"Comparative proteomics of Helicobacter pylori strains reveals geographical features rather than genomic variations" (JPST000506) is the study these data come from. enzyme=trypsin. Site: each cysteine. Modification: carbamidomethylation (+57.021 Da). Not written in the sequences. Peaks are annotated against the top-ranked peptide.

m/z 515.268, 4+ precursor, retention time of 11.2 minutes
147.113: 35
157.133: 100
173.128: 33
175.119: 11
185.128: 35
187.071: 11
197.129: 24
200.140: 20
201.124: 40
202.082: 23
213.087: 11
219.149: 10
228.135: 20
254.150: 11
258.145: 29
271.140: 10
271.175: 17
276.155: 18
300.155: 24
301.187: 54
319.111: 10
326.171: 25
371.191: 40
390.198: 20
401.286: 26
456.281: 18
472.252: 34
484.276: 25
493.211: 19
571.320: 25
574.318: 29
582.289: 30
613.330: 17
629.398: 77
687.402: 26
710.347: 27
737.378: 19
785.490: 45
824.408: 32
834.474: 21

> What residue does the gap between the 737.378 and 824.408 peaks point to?
Gap of 87.030 observed, consistent with residue mass 87.032 for serine (S).

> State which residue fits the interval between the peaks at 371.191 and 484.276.
Here the gap is 113.085, a match for leucine or isoleucine (L/I) with its residue mass of 113.084.

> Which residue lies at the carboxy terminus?
K, lysine.

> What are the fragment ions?
y1 at 147.113 | a2 at 157.133 | b2 at 185.128 | y2-H2O at 258.145 | y2 at 276.155 | internal-IEG at 300.155 | b4 at 371.191 | y3 at 390.198 | a5 at 456.281 | b5 at 484.276 | y6 at 737.378 | y7 at 824.408

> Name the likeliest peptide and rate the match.
AIEGLLSNLDAHSAYLNEK 98%

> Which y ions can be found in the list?
y1, y2, y3, y6 and y7.

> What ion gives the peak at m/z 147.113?
At m/z 147.113 the ion is y1, which denotes the last residue (K), charge 1+.